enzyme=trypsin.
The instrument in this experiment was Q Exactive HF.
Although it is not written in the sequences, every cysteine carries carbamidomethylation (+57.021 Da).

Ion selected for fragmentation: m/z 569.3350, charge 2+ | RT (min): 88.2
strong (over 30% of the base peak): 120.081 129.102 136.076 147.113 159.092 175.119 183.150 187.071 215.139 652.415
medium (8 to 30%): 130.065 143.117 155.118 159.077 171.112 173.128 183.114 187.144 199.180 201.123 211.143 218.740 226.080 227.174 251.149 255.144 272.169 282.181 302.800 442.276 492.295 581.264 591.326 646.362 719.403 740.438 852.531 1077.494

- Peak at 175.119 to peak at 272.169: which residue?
  With a residue mass of 97.053, proline (P) matches the gap of 97.050.

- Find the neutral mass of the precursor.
  Evaluating 2 × (m/z − 1.00728) gives 1136.655 Da.

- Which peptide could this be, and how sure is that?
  {"GEVSLPLAVPR": "almost certain"}

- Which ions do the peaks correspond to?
  a2 at 159.077, y1 at 175.119, b2 at 187.071, y2-17 at 255.144, y2 at 272.169, int(PLA) at 282.181, y4 at 442.276, y6 at 652.415, y8 at 852.531

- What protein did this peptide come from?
  DNA helicase RecQ (recQ, B4F1Y6, Proteus mirabilis), residues 504 to 514.

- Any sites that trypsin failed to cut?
  No site was missed.

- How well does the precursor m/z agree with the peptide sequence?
  Calc. m/z 569.3350, error +0.1 ppm.